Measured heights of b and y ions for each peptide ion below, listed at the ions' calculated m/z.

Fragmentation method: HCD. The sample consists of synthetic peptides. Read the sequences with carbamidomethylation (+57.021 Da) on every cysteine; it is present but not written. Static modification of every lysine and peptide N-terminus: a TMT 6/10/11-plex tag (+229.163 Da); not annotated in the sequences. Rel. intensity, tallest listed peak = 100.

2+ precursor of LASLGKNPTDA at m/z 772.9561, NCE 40
205.082	2	y2
306.130	6	y3
343.254	100	b1
403.182	18	y4
414.291	65	b2
501.323	64	b3
514.847	27	b6++
517.225	4	y5
571.869	51	b7++
614.407	25	b4
620.395	5	b8++
670.919	8	b9++
671.429	22	b5
728.432	38	b10++
931.505	13	y7
1028.687	4	b6
1044.589	6	y8
1131.621	8	y9
1142.730	5	b7
1202.658	9	y10

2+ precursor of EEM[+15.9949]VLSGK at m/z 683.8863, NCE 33
359.213	86	b1
376.276	23	y1
433.297	59	y2
488.255	83	b2
520.329	100	y3
633.413	90	y4
635.291	31	b3
732.482	34	y5
734.359	24	b4
847.443	15	b5
879.517	11	y6
934.475	6	b6
991.497	3	b7
1008.560	8	y7

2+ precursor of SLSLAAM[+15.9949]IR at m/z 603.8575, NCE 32
175.119	56	y1
288.203	11	y2
317.202	33	b1
430.286	22	b2
517.318	22	b3
630.402	44	b4
701.440	78	b5
772.477	100	b6
777.429	22	y7
890.513	22	y8
919.512	44	b7
1032.596	11	b8

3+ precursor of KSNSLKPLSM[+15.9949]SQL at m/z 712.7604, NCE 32
132.102	2	y1
260.160	5	y2
294.218	4	b1++
337.734	3	b2++
347.193	4	y3
394.755	7	b3++
438.271	8	b4++
494.813	8	b5++
581.260	2	y5
587.428	2	b1
673.442	100	b6++
674.460	11	b2
721.969	2	b7++
778.511	13	b8++
788.503	1	b3
791.397	10	y7
822.027	11	b9++
875.535	1	b4
895.544	5	b10++
939.060	5	b11++
988.619	2	b5
1003.090	1	b12++